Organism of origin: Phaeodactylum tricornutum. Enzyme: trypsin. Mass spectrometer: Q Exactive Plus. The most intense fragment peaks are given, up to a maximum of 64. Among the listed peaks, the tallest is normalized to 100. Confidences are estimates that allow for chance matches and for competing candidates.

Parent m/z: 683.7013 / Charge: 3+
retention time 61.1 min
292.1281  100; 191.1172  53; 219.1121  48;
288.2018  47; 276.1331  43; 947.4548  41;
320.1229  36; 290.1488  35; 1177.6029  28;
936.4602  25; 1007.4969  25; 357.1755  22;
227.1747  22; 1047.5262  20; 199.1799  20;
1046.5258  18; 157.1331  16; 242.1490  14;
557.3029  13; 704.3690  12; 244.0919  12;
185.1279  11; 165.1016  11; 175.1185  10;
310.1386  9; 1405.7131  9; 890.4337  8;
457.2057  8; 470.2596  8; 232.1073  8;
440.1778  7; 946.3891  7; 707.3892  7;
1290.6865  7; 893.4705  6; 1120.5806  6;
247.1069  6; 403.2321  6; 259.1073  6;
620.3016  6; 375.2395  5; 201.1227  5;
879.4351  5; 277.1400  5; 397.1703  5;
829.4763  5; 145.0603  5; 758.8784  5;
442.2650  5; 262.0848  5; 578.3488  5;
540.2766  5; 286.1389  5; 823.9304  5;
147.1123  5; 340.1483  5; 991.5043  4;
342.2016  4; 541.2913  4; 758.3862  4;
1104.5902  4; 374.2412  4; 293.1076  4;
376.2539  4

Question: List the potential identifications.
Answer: AFAILQDIGLAGGDETTTKK
Match confidence: secure
Also possible: -

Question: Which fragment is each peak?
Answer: 191.1172 a2, 219.1121 b2, 290.1488 b3, 1177.6029 y12, 936.4602 y9, 1007.4969 y10, 357.1755 LQD internal, 242.1490 GLA internal, 1405.7131 y14, 470.2596 ILQD internal, 707.3892 y6, 1290.6865 y13, 1120.5806 y11, 403.2321 b4, 375.2395 a4, 879.4351 y8, 758.8784 y15-NH3++, 578.3488 y5, 286.1389 DIG internal, 823.9304 y16++, 147.1123 y1, 758.3862 y15-H2O++, 376.2539 y3

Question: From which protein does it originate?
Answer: Trigger factor C-terminal domain-containing protein (PTTT1_LOCUS6190, A0A8J9RZG7), residues 327 to 346.

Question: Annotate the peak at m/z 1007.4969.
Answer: What appears at m/z 1007.4969 is y10, namely the last 10 residues (AGGDETTTKK), charge 1+.

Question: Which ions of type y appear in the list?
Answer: y1, y3, y5, y6, y8, y9, y10, y11, y12, y13, y14 and y16.